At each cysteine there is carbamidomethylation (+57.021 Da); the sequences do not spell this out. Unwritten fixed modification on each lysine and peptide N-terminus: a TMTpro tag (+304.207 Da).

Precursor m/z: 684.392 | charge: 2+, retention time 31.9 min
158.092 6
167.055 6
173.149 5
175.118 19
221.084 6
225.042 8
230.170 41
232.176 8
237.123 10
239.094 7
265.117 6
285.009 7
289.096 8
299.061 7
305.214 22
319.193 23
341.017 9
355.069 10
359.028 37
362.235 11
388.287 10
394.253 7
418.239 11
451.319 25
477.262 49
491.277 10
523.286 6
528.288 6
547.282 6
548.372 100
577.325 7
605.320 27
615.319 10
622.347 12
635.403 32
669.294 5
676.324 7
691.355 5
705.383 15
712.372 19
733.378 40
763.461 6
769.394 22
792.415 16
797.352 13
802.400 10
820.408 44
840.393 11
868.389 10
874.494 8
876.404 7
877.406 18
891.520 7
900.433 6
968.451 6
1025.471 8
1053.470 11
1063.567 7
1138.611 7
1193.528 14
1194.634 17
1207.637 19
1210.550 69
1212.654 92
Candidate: GN(deam)QQSPK
Match probability: 99%
Chemical formula: C46[13C]14H100N12[15N]4O19
Calculated monoisotopic mass: 1366.7702 Da
Intensity explained: 39%
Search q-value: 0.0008
From protein: Fibronectin (Fn1, P11276)
Residues: 1070-1076
Precursor neutral mass: 1366.769 Da
Order taken from the database: none
Annotation:
| m/z | ion |
|---|---|
| 305.214 | tag ion |
| 362.235 | b1 |
| 451.319 | y1 |
| 477.262 | b2 |
| 548.372 | y2 |
| 577.325 | a3 |
| 605.320 | b3 |
| 635.403 | y3 |
| 705.383 | a4 |
| 733.378 | b4 |
| 763.461 | y4 |
| 792.415 | a5 |
| 802.400 | b5-H2O |
| 820.408 | b5 |
| 874.494 | y5-NH3 |
| 891.520 | y5 |
| 900.433 | b6-NH3 |

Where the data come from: The material is from Mus musculus. Experimental condition: material: chondrocytes; extract: total protein (unenriched); fraction: 12. The sample was digested using trypsin. Analysis was carried out on Orbitrap Fusion Lumos.